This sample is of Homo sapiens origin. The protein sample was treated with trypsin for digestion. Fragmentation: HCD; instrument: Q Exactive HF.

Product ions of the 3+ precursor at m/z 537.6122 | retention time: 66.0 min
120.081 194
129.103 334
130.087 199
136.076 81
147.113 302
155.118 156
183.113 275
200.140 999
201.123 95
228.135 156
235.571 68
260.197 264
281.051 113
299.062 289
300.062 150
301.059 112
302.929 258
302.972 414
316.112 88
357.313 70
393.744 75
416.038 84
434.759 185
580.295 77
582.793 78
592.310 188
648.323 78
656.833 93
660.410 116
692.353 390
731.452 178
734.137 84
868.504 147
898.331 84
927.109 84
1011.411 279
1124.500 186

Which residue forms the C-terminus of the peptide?
Lysine, symbol K.

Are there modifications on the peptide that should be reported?
No modifications to list.

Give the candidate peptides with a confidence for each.
NLAEDEAHACAILIK, 99%

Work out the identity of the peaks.
m/z 200.140: a2
m/z 692.353: y13^2
m/z 129.103: y1-H2O
m/z 147.113: y1
m/z 260.197: y2
m/z 130.087: y1-NH3
m/z 592.310: y11^2
m/z 434.759: y8^2
m/z 731.452: y7
m/z 228.135: b2
m/z 868.504: y8
m/z 660.410: y6
m/z 656.833: y12^2
m/z 316.112: AED internal
m/z 648.323: y12-NH3^2

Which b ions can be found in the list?
b2.

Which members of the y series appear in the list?
y1, y2, y6, y7, y8, y11, y12 and y13.

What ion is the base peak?
At m/z 200.140: a2, corresponding to the first 2 residues (NL), charge 1+, minus CO.